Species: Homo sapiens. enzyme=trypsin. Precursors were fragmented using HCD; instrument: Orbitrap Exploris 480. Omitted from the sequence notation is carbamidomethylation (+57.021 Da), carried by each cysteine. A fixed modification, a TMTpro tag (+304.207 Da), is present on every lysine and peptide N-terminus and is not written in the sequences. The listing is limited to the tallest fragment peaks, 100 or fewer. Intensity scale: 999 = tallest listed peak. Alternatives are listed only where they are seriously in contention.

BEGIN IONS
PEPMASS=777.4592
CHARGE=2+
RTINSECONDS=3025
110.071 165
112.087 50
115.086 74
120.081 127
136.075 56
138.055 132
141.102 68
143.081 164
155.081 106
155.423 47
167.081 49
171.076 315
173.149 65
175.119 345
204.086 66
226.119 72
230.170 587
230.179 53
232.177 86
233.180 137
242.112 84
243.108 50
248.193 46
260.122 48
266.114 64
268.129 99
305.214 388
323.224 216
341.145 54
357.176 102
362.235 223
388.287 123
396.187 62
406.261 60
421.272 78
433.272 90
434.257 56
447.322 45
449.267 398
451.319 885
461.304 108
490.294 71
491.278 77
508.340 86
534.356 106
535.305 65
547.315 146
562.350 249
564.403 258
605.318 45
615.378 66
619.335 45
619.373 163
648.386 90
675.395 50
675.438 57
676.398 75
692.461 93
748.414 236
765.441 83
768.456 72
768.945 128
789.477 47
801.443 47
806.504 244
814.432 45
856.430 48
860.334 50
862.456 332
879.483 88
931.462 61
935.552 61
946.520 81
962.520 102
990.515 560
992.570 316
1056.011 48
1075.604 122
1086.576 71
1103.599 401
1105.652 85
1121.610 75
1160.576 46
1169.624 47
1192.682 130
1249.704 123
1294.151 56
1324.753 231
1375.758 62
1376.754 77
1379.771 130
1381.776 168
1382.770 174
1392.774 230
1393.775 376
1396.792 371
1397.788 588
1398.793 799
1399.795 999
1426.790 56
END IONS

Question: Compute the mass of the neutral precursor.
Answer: Take the m/z, subtract 1.00728, multiply what remains by 2, and you get 1552.904 Da.

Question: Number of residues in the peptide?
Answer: Residues: 9.

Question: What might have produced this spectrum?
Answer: GSIGENQIK (confidence 0.99)

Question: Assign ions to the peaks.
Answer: 451.319 y1 | 564.403 y2 | 692.461 y3 | 806.504 y4 | 935.552 y5 | 992.570 y6 | 1105.652 y7 | 1192.682 y8 | 362.235 b1 | 449.267 b2 | 562.350 b3 | 619.373 b4 | 748.414 b5 | 862.456 b6 | 990.515 b7 | 1103.599 b8 | 675.438 y3-NH3 | 789.477 y4-NH3 | 1086.576 b8-NH3 | 421.272 a2 | 534.356 a3 | 962.520 a7 | 1075.604 a8 | 768.456 p-H2O²⁺ | 768.945 p-NH3²⁺ | 305.214 cleaved tag

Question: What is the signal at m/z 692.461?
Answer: m/z 692.461 is identified as y3, representing the last 3 residues (QIK), charge 1+.